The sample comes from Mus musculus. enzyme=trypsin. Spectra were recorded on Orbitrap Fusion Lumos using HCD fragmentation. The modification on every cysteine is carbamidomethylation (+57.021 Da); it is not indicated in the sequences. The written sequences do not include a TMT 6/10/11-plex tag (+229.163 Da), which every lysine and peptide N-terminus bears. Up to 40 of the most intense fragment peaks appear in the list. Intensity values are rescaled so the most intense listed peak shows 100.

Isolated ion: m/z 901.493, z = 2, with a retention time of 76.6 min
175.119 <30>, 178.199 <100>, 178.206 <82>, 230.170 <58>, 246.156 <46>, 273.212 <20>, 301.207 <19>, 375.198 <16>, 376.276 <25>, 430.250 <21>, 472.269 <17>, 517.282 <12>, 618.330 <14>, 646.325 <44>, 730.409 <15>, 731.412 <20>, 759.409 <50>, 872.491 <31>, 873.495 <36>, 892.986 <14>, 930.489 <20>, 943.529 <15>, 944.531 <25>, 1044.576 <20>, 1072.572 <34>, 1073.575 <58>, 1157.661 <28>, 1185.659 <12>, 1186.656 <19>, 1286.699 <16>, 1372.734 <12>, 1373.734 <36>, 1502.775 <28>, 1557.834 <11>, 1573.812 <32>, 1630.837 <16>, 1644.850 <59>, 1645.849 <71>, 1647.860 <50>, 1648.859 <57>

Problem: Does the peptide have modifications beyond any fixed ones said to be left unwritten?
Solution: No, none to report.

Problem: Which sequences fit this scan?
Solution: AESELLAEILEEAR
Chance of being right: 99%
Also possible: -

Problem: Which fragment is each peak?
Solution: 175.119 y1; 230.170 whole tag; 246.156 y2; 273.212 a1; 301.207 b1; 375.198 y3; 430.250 b2; 517.282 b3; 618.330 a4; 646.325 b4; 730.409 y6; 731.412 a5; 759.409 b5; 872.491 b6; 892.986 prec-NH3++; 930.489 y8; 943.529 b7; 1044.576 a8; 1072.572 b8; 1157.661 a9; 1185.659 b9; 1372.734 y12